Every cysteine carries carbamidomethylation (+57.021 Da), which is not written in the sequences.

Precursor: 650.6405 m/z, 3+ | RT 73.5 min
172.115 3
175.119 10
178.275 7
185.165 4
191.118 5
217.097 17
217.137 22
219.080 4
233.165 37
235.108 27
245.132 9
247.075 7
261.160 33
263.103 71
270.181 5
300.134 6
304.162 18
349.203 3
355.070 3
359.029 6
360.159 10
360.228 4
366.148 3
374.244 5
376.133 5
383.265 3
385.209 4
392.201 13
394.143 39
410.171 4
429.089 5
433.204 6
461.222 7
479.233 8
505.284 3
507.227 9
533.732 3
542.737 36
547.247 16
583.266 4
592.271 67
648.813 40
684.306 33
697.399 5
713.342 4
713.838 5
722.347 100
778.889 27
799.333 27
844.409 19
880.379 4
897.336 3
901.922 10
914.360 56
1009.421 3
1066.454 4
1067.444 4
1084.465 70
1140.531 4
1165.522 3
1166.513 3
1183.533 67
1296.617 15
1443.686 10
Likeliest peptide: FDMIFIVK(+42.01)DDHNEER
Conf.: fairly high, 90%
Other possibilities: none
Mods: acetylation on K8 | Calculated monoisotopic mass: 1948.8989 Da | Taxon: Saccharomyces cerevisiae | Neutral mass: 1948.900 Da
Marked peaks:
175.119 y1
217.137 internal MI-28
219.080 internal DM-28
233.165 internal IF-28
235.108 a2
245.132 internal MI
247.075 internal DM
261.160 internal IF
263.103 b2
270.181 internal VK(+42.01)
304.162 y2
360.159 internal DMI
360.228 internal FIV
366.148 a3
374.244 internal IFI
376.133 b3-18
383.265 internal IVK(+42.01)
385.209 internal VK(+42.01)D
392.201 internal MIF
394.143 b3
433.204 y3
479.233 a4
505.284 internal MIFI
507.227 b4
533.732 y8-18^2
542.737 y8^2
547.247 y4
583.266 y9-18^2
592.271 y9^2
648.813 y10^2
684.306 y5
713.342 y11-18^2
713.838 y11-17^2
722.347 y11^2
778.889 y12^2
799.333 y6
844.409 y13^2
897.336 y7-17
901.922 y14^2
914.360 y7
1066.454 y8-18
1067.444 y8-17
1084.465 y8
1165.522 y9-18
1166.513 y9-17
1183.533 y9
1296.617 y10
1443.686 y11

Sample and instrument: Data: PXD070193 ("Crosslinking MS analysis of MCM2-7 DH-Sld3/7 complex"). Sample source (organism): Saccharomyces cerevisiae. Sample conditions: run type: fraction series; material: purified MCM2-7 double hexamer-Sld3/Sld7 protein complex; treatment: BS3 crosslinking; dose: 5 mM BS3; extract: tryptic peptides, size exclusion enriched crosslinked peptides; fraction: SEC fraction 10. Enzymatic digestion was performed using trypsin. For these measurements the instrument was Orbitrap Fusion Lumos.